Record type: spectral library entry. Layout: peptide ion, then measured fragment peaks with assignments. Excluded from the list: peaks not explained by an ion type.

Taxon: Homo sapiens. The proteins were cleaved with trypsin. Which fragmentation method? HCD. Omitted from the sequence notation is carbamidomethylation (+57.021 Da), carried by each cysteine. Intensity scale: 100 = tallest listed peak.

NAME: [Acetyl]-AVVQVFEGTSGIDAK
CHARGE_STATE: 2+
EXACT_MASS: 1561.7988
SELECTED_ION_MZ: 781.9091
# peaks
[101.07,24%] "imm Q"
[102.06,17%] "imm E"
[120.08,48%] "imm F"
[129.10,40%] "y1-H2O"
[130.09,13%] "y1-NH3"
[143.12,5%] "int GI-CO"
[147.11,28%] "y1"
[159.08,9%] "int GT"
[171.11,5%] "int GI"
[185.13,9%] "a2"
[200.14,12%] "y2-H2O"
[201.12,20%] "y2-NH3"
[213.12,100%] "b2"
[218.15,19%] "y2"
[228.13,46%] "int VQ"
[229.12,23%] "int ID"
[277.12,5%] "int FE"
[284.20,15%] "a3"
[312.19,59%] "b3"
[327.20,14%] "int VVQ"
[333.18,22%] "y3"
[440.25,16%] "b4"
[503.29,22%] "y5"
[539.32,11%] "b5"
[590.31,11%] "y6"
[748.39,23%] "y8"
[877.42,11%] "y9"
[1024.50,34%] "y10"
[1123.56,17%] "y11"
Est. probability: 99%

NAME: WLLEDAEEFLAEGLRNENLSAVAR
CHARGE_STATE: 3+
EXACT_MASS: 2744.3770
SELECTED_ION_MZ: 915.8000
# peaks
[102.06,14%] "imm E"
[120.08,50%] "imm F"
[159.09,58%] "imm W"
[175.12,30%] "y1"
[242.15,9%] "int AVA"
[272.18,100%] "a2"
[300.17,42%] "b2"
[650.36,23%] "y12++"
[750.40,13%] "y14++"
[806.94,9%] "y15++"
[880.48,21%] "y16++"
[945.00,20%] "y17++"
[1009.52,16%] "y18++"
[1045.04,34%] "y19++"
[1045.54,47%] "y19++ isotope"
[1102.55,28%] "y20++"
[1167.07,28%] "y21++"
[1223.62,44%] "y22++"
[1280.17,9%] "y23++"
Est. probability: 99%

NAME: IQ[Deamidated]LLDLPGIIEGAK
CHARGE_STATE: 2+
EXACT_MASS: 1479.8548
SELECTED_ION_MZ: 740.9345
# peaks
[199.18,6%] "int LL-CO"
[201.12,2%] "y2-NH3"
[215.14,24%] "a2"
[225.12,1%] "b2-H2O"
[227.17,7%] "int LL"
[229.12,3%] "int LD"
[243.13,66%] "b2"
[268.16,4%] "int LPG"
[275.17,4%] "y3"
[342.20,19%] "int LLD"
[356.22,32%] "b3"
[381.25,3%] "int LPGI"
[386.20,2%] "y4-H2O"
[392.73,2%] "y8++"
[404.21,9%] "y4"
[441.31,2%] "a4"
[455.29,3%] "int LLDL"
[469.30,4%] "b4"
[471.24,11%] "int Q[Deamidated]LLD"
[510.29,6%] "int PGIIE"
[517.30,10%] "y5"
[556.33,3%] "a5"
[566.32,3%] "b5-H2O"
[567.31,1%] "int PGIIEG"
[584.33,14%] "b5"
[630.38,1%] "y6"
[687.40,7%] "y7"
[766.45,2%] "y8-H2O"
[784.45,100%] "y8"
[851.48,1%] "b8"
[897.54,23%] "y9"
[1012.56,49%] "y10"
[1125.65,26%] "y11"
[1238.73,17%] "y12"
[1367.79,2%] "y13"
Est. probability: 99%

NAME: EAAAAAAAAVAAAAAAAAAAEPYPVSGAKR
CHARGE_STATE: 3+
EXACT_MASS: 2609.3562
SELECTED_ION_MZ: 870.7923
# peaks
[102.06,20%] "a1"
[136.08,59%] "imm Y"
[173.09,27%] "a2"
[175.12,37%] "y1"
[201.09,51%] "b2"
[214.12,77%] "int AAA"
[242.15,17%] "int AAV"
[254.11,34%] "b3-H2O"
[257.16,22%] "int GAK"
[272.12,66%] "b3"
[285.16,79%] "int AAAA"
[298.14,20%] "int AEP"
[313.19,22%] "int AAAV"
[325.15,58%] "b4-H2O"
[343.16,33%] "b4"
[369.18,31%] "int AAEP"
[396.19,46%] "b5-H2O"
[414.20,32%] "b5"
[467.22,23%] "b6-H2O"
[485.23,29%] "b6"
[556.27,22%] "b7"
[714.43,26%] "y7"
[974.54,100%] "y9"
[1103.58,29%] "y10"
[1174.62,35%] "y11"
[1245.66,33%] "y12"
[1316.70,30%] "y13"
[1387.73,28%] "y14"
[1458.77,22%] "y15"
Est. probability: 99%